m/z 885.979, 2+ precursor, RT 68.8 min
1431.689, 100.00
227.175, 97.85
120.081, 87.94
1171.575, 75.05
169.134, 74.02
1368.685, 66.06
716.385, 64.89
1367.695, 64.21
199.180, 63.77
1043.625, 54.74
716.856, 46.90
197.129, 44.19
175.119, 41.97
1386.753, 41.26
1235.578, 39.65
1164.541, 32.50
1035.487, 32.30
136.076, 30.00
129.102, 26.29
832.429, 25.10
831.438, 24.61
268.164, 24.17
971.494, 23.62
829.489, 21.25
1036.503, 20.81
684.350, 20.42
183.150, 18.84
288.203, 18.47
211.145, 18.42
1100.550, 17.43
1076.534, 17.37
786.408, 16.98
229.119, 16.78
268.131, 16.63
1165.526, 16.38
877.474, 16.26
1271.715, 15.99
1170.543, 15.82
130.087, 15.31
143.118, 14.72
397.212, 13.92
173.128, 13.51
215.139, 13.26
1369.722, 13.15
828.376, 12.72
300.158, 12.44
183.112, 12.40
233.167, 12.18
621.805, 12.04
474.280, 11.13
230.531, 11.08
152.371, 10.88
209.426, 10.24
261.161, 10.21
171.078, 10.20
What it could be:
1. LLIPVAEGM(+15.99)N(+0.98)EIWLR (confidence 90%)
Mods: oxidation on M9 and deamidation on N10; Molecular formula: C81H131N19O23S; Calculated monoisotopic mass: 1769.9386 Da; Intensity explained: 41%; Organism: Homo sapiens; Residues whose order the peaks leave open: P4-V5, G8-M9, N10-I12
What each peak is: 1431.689 = y12; 227.175 = b2; 1171.575 = y10-CH4SO; 1367.695 = y12-CH4SO; 199.180 = a2; 175.119 = y1; 1235.578 = y10; 1164.541 = y9; 1035.487 = y8; 831.438 = y6; 268.164 = int PVA; 971.494 = y8-CH4SO; 288.203 = y2; 877.474 = precursor-NH3²⁺; 300.158 = int VAE; 474.280 = y3

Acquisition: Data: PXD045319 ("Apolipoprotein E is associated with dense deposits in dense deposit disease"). This one is from Homo sapiens. The enzyme used for digestion was trypsin.